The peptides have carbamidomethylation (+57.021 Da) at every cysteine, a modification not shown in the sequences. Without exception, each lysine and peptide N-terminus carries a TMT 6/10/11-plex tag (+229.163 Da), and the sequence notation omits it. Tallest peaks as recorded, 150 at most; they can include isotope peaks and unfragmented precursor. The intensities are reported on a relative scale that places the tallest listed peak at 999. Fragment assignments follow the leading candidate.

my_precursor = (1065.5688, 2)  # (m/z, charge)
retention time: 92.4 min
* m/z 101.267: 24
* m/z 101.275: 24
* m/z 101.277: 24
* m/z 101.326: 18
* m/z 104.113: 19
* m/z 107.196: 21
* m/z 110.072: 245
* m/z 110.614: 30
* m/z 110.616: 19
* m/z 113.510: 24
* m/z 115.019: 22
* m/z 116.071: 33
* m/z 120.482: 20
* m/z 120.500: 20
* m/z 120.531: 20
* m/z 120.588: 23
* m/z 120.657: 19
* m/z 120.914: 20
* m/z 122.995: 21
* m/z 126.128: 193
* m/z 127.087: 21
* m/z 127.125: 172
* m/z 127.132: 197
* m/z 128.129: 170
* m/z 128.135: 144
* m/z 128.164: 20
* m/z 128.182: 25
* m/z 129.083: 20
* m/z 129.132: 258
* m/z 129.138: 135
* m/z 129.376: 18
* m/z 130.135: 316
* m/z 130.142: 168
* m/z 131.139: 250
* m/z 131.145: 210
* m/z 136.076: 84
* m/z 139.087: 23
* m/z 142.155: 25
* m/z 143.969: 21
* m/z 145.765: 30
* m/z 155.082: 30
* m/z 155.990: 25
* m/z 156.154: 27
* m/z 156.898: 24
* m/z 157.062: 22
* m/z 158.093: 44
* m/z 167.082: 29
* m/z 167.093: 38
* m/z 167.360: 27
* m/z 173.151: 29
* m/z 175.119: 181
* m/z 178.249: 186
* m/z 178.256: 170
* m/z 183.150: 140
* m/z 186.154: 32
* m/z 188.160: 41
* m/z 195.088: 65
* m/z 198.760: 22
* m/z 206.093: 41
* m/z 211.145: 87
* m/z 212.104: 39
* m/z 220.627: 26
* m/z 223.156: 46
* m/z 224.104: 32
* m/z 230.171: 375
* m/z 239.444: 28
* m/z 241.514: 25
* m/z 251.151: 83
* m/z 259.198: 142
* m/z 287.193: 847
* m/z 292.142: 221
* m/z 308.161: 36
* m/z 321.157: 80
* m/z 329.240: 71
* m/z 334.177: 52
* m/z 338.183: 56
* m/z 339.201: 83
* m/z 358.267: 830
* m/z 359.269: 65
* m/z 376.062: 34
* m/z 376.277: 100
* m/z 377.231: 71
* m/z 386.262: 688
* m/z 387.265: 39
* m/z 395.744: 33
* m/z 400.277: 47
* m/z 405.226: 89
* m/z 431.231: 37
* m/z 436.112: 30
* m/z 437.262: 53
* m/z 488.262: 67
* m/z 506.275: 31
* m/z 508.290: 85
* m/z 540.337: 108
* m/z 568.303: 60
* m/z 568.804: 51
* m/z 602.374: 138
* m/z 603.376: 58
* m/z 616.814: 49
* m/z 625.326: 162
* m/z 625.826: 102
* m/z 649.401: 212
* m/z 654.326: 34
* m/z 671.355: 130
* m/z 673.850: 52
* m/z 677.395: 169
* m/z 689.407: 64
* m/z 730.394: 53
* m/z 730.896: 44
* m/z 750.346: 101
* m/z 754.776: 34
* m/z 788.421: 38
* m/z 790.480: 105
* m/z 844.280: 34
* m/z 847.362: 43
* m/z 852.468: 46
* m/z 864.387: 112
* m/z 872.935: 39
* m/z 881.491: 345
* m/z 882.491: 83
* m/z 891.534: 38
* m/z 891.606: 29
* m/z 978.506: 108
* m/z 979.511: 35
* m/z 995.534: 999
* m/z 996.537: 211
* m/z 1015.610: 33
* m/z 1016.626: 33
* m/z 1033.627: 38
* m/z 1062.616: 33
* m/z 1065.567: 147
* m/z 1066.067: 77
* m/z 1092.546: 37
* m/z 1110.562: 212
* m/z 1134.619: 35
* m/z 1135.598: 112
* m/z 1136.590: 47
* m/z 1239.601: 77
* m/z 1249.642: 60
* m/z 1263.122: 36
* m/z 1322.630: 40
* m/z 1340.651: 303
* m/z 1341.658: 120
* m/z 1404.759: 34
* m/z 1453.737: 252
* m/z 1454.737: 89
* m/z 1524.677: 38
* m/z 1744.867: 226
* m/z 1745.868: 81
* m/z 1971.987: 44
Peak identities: 175.119 [y1], 338.183 [y2], 508.290 [y4], 671.355 [y5], 881.491 [y7], 995.534 [y8], 1110.562 [y9], 1239.601 [y10], 1340.651 [y11], 1453.737 [y12], 1744.867 [y15], 872.935 [y15^2], 287.193 [b1], 386.262 [b2], 540.337 [b4], 677.395 [b5], 790.480 [b6], 891.534 [b7], 1135.598 [b9], 568.303 [b9^2], 1249.642 [b10], 625.326 [b10^2], 673.850 [b11^2], 730.394 [b12^2], 978.506 [b16^2], 158.093 [y1-NH3], 321.157 [y2-NH3], 654.326 [y5-NH3], 1092.546 [y9-H2O], 1322.630 [y11-H2O], 616.814 [b10-NH3^2], 259.198 [a1], 358.267 [a2], 649.401 [a5], 1065.567 [parent^2], 127.087 [internal PG-CO], 155.082 [internal PG], 167.093 [internal GH-CO], 183.150 [internal PL-CO], 195.088 [internal GH], 211.145 [internal PL], 212.104 [internal NP], 223.156 [internal HL-CO], 251.151 [internal HL], 292.142 [internal PGH], 334.177 [internal LYG], 405.226 [internal PGHL], 431.231 [internal PLYG], 506.275 [internal PGHLT], 110.072 [immonium H], 136.076 [immonium Y], 230.171 [intact tag], 126.128 [reporter ion], 127.125 [reporter ion], 127.132 [reporter ion], 128.129 [reporter ion], 128.135 [reporter ion], 129.132 [reporter ion], 129.138 [reporter ion], 130.135 [reporter ion], 130.142 [reporter ion], 131.139 [reporter ion], 131.145 [reporter ion], 359.269 [a2+i], 387.265 [b2+i], 568.804 [b9^2+i], 625.826 [b10^2+i], 730.896 [b12^2+i], 882.491 [y7+i], 996.537 [y8+i], 1066.067 [parent^2+i], 1341.658 [y11+i], 1454.737 [y12+i], 1745.868 [y15+i]
Peptide call: GVPGHLTEDNPLYGLYR (confidence 0.99)
Modified residues: only the fixed ones
Elemental formula: C94[13C]4H149N24[15N]O28
Calculated monoisotopic mass: 2129.1108 Da
Precursor error: +5.7 ppm
From protein: Methicillin resistance protein (Dhaf_4843, B8FZ86)
Neutral mass: 2129.123 Da

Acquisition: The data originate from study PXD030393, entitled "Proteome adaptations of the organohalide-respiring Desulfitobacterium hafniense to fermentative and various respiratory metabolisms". Sample from Desulfitobacterium hafniense DCB-2. Conditions of this sample: strain: DCB-2; material: cells; extract: OFF-Gel peptide fraction; fraction: 05. Proteins were cut into peptides with trypsin. These are HCD spectra acquired on Orbitrap Fusion Lumos.